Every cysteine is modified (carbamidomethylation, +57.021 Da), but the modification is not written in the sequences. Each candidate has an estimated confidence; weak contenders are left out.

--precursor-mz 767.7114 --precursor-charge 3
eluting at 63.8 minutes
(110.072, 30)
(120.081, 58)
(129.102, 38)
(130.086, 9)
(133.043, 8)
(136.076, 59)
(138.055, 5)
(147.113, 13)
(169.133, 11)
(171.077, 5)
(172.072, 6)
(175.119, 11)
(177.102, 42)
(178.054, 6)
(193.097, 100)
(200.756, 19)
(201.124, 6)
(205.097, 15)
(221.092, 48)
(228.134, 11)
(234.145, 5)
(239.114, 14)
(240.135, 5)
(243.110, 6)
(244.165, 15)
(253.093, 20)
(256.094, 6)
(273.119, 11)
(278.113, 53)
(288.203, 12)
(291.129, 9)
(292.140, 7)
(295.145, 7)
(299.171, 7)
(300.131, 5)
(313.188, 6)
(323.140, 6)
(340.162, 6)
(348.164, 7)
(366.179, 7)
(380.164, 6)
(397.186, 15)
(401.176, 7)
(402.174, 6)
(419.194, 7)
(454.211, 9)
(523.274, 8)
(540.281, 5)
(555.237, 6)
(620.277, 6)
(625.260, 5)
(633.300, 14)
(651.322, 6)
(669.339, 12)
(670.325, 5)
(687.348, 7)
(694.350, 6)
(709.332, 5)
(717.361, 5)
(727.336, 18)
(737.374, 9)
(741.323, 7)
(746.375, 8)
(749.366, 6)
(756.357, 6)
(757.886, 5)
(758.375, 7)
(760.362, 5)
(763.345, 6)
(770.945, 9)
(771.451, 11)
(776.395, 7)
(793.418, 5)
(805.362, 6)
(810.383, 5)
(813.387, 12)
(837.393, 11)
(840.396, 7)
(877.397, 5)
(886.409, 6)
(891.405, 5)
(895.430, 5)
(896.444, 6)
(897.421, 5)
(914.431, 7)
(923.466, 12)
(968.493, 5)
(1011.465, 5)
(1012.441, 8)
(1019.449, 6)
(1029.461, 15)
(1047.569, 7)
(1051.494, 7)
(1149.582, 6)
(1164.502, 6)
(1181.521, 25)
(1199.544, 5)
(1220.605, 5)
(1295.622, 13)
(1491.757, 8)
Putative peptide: HDLSGN[+0.9840]GKPVSGDISVDVTSTSK 95%
Chemical formula: C95H157N27O39
Calculated monoisotopic mass: 2300.1132 Da
Mass error: -0.4 ppm
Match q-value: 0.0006
Protein: Apolipophorin (GEV33_014302, A0A8J6LD42)
Taxon: Tenebrio molitor
Neutral mass: 2300.112 Da
Stretches of unproven order: H1-D2, S4-G5, G7-K8, S11-D13, S15-V16, T19-T21
Peaks accounted for: 110.07: imm(H), 129.10: y1-H2O, 130.09: y1-NH3, 147.11: y1, 234.15: y2, 253.09: b2, 348.16: b3-H2O, 366.18: b3, 454.21: b9^2+, 523.27: y5, 625.26: b6, 633.30: b13^2+, 737.37: y7, 746.38: y15^2+, 810.38: b8, 840.40: b17^2+, 896.44: y18^2+, 923.47: y9, 968.49: y20^2+, 1295.62: y13, 1491.76: y15

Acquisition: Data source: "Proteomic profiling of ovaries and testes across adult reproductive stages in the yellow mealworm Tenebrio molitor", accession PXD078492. The sample was sourced from Tenebrio molitor. Sample details: material: ovary; time: 1 days post-eclosion. Enzyme: trypsin. Note that the data were acquired on Q Exactive HF with HCD fragmentation.